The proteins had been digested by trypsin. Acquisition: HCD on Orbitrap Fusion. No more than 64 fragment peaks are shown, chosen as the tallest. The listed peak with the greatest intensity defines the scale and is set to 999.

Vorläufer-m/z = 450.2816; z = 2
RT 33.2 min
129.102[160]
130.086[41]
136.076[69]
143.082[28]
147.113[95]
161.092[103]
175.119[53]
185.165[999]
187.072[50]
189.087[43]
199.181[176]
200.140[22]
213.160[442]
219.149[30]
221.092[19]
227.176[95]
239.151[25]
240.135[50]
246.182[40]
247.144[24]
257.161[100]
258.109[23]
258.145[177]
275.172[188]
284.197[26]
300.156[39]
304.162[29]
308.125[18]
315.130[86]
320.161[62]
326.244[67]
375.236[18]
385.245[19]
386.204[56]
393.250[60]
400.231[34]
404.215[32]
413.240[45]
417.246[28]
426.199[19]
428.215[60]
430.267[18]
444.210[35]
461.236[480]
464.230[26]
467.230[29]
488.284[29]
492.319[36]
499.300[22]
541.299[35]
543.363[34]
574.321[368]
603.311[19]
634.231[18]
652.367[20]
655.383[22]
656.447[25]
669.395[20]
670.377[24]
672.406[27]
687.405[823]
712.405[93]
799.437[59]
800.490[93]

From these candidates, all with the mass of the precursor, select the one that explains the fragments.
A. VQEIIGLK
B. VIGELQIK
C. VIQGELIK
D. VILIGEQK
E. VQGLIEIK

Final answer: D, VILIGEQK. Matched b and y fragment ions: 2 for A, 4 for B, 4 for C, 9 for D and 2 for E.

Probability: 0.99
Interpreted peaks: 185.165 a2, 687.405 y6, 461.236 y4, 213.160 b2, 574.321 y5, 275.172 y2, 258.145 y2-NH3, 199.181 IL-CO internal, 129.102 y1-H2O, 257.161 y2-H2O, 227.176 IL internal, 147.113 y1, 800.490 y7, 315.130 GEQ internal, 326.244 b3, 428.215 IGEQ internal, 386.204 y3-H2O, 187.072 GE internal, 413.240 LIGE internal, 130.086 y1-NH3, 300.156 IGE internal, 444.210 y4-NH3, 404.215 y3, 284.197 LIG internal, 670.377 y6-NH3, 258.109 EQ internal, 669.395 y6-H2O
Probably mixed in: TSGYVFVK, charge 2, m/z 450.74; its peaks: 189.087 b2, 246.182 y2, 393.250 y3, 492.319 y4, 655.383 y5, 712.405 y6, 799.437 y7